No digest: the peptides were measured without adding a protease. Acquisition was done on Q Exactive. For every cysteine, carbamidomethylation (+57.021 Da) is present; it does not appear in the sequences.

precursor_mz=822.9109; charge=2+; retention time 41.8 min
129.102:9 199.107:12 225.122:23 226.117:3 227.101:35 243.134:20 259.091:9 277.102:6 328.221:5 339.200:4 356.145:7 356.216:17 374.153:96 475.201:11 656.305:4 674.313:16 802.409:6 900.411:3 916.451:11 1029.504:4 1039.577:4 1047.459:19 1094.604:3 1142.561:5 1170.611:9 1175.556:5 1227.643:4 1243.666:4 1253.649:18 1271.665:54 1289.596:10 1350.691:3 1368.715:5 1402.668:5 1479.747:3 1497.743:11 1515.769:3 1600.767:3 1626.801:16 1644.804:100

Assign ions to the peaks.
277.102 y2; 374.153 y3; 475.201 y4; 1047.459 y9; 1175.556 y10; 1289.596 y11; 1402.668 y12; 1515.769 y13; 243.134 b2; 356.216 b3; 1039.577 b9; 1170.611 b10; 1271.665 b11; 1368.715 b12; 1497.743 b13; 259.091 y2-H2O; 356.145 y3-H2O; 225.122 b2-H2O; 1253.649 b11-H2O; 1350.691 b12-H2O; 1479.747 b13-H2O; 328.221 a3; 1243.666 a11; 1644.804 precursor; 199.107 internal TP; 227.101 internal PE; 674.313 internal PKSEMT

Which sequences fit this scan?
(ac)-SLLNKPKSEMTPEE
Conf.: near certain